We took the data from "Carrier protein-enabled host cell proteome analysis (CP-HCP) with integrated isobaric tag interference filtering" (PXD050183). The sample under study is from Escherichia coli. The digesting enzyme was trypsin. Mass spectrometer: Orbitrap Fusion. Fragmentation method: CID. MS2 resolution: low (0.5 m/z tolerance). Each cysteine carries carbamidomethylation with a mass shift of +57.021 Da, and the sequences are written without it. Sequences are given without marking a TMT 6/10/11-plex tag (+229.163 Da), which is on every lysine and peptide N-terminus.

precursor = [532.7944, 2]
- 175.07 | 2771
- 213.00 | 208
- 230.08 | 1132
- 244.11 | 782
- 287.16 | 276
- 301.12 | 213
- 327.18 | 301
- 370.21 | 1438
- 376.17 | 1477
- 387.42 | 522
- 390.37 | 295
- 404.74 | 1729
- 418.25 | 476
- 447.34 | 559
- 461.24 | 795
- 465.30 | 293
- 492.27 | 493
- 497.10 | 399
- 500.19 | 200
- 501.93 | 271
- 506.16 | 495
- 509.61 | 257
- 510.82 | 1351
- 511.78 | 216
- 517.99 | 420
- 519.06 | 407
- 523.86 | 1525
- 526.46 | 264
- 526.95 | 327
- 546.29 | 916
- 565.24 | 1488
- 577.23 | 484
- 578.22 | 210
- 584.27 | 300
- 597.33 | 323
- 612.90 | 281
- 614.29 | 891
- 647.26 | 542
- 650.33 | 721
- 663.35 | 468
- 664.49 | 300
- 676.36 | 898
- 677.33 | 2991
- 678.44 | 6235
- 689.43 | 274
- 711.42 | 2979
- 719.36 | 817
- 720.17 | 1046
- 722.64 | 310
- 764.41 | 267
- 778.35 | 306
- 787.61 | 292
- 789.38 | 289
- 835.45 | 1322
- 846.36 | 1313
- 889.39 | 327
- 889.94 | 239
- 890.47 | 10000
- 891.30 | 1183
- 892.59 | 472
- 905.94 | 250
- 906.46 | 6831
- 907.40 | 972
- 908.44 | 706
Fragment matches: y1 at 175.07 | b1 at 287.16 | y3-NH3 at 370.21 | b2 at 418.25 | y4 at 500.19 | precursor-H2O++ at 523.86 | b3 at 565.24 | y5 at 647.26 | b4 at 678.44 | y6 at 778.35 | b6 at 890.47 | b6 iso1 at 891.30
Putative peptide: GMFLPDR, 95%
Mods: only the fixed ones; Precursor error: +5.2 ppm; Share of listed intensity explained: 39%; Bond coverage: 5 of 6; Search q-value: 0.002